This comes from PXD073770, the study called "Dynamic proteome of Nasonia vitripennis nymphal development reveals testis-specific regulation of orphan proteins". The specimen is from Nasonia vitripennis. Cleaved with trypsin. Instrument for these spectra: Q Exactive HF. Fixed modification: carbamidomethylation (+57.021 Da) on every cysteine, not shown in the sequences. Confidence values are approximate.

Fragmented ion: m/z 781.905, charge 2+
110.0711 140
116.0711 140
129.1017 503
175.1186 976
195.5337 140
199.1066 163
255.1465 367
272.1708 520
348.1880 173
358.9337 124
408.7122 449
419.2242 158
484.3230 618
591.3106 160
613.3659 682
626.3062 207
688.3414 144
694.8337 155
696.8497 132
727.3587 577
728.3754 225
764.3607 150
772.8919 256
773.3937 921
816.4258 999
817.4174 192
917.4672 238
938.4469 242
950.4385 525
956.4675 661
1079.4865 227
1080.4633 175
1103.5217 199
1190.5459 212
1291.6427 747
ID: LGHNEQRDELVPR, 90%
Modifications: none
Theoretical neutral mass: 1561.7961 Da
Protein: Protein RCC2 homolog (100119107, A0A7M7QRQ6)
Protein's organism: Nasonia vitripennis
Precursor neutral mass: 1561.795 Da
Residues the ladder does not order: L1-G2, H3-D8, L10-V11
Ion assignments: 175.1186 y1, 272.1708 y2, 484.3230 y4, 613.3659 y5, 696.8497 y11++, 950.4385 b8, 1079.4865 b9, 1291.6427 b11, 255.1465 y2-NH3, 688.3414 y11-NH3++, 772.8919 precursor-H2O++, 773.3937 precursor-NH3++, 110.0711 immonium H